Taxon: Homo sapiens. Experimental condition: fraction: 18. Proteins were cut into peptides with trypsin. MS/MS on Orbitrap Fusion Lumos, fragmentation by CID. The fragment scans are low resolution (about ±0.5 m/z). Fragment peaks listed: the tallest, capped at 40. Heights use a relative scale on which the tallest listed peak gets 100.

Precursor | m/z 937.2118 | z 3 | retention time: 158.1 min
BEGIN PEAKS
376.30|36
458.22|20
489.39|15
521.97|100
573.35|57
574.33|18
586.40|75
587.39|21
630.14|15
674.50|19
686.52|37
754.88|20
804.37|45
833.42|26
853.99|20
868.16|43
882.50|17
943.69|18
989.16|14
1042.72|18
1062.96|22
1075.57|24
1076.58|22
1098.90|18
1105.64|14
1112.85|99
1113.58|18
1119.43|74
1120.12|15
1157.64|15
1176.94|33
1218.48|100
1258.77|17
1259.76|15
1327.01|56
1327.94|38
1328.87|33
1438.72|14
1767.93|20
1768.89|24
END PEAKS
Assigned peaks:
- 376.30: y1+ +K(tmt)
- 489.39: y2+ +L
- 586.40: y3+ +P
- 943.69: y4+ +K(tmt)
- 1042.72: y5+ +V
- 521.97: y5++
- 1157.64: y6+ +D
- 1258.77: y7+ +T
- 630.14: y7++
- 868.16: y11++
- 989.16: y13++ +LE
- 1062.96: y14++ +F
- 1119.43: y15++ +L
- 1176.94: y16++ +D
- 458.22: b2+ +(tmt)-LD
- 573.35: b3+ +D
- 833.42: b5+ +LF
- 1075.57: b7+ +LE
- 1438.72: b10+ +SFE
- 1767.93: b13+ +ITD
- 1112.85: b15++ +VK(tmt)
- 686.52: b4+ or y8++
- 574.33: b3+ 13C
- 587.39: y3+ 13C
- 1259.76: y7+ 13C
- 1768.89: b13+ 13C
Interpretation: (tmt)-LDDLFLESFEITDVK(tmt)PLK(tmt) (99%)
Modified residues: a TMT 6/10/11-plex tag on the N-terminus, a TMT 6/10/11-plex tag on K15 and a TMT 6/10/11-plex tag on K18 | Molecular formula: C123[13C]12H216N23[15N]3O37 | Calculated mass: 2808.6133 Da | Precursor mass error: +0.1 ppm | Explained intensity: 67% | Bond coverage: 13 of 17 | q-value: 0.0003 | Taxon: Homo sapiens